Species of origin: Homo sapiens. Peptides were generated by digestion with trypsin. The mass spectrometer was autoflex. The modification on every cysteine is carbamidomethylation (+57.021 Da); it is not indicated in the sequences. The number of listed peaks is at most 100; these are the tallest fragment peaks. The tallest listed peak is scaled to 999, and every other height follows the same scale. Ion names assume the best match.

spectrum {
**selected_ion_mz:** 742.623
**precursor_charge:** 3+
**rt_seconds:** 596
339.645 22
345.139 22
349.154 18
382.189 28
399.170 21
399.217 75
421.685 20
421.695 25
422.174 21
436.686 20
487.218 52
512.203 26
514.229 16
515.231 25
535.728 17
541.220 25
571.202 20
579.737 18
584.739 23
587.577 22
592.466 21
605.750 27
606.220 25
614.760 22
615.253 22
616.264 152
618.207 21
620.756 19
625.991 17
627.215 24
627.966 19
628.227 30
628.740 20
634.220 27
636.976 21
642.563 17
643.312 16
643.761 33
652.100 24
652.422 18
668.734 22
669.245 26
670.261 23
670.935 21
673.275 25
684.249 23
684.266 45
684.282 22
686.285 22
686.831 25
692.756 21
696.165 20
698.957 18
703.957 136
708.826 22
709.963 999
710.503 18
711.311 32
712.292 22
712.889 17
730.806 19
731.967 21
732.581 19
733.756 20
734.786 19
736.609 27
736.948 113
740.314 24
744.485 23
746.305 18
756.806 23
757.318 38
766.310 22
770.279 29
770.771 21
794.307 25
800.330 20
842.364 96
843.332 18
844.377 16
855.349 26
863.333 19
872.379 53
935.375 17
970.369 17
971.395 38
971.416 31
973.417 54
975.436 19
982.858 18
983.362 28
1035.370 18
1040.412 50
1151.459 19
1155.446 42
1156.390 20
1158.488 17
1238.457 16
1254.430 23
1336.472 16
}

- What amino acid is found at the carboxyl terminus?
  Arginine (R)

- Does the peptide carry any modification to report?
  Yes, list phosphorylation on S9.

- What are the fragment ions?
  m/z 345.14: TQD internal
m/z 382.19: y3-NH3
m/z 399.22: y3
m/z 421.69: b7++
m/z 487.22: y8++
m/z 514.23: y4
m/z 535.73: y9-H2O++
m/z 616.26: b5
m/z 618.21: b10-H2O++
m/z 627.22: b10++
m/z 628.23: y10++
m/z 643.76: y11-H3PO4++
m/z 668.73: b11-H2O++
m/z 684.25: y11-NH3++
m/z 692.76: y11++
m/z 709.96: prec-H3PO4+++
m/z 733.76: b12-NH3++
m/z 736.61: prec-H2O+++
m/z 736.95: prec-NH3+++
m/z 756.81: y13-H3PO4++
m/z 842.36: b7
m/z 855.35: y7-NH3
m/z 872.38: y7
m/z 971.42: b8
m/z 973.42: y8
m/z 982.86: b16++
m/z 983.36: b16++ isotope
m/z 1040.41: b9-H3PO4
m/z 1155.45: b10-H3PO4
m/z 1336.47: b11-H2O

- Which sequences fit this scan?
  SERENPEES[+79.9663]DTETQDHSR [0.99]

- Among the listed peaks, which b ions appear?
  b5, b7, b8, b10 and b16.

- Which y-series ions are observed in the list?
  y3, y4, y7, y8, y10 and y11.

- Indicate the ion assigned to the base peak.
  The peak at m/z 709.963 is prec-H3PO4+++: the whole peptide after loss of phosphoric acid.

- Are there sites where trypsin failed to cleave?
  The chain stayed uncut after R3, which makes 1.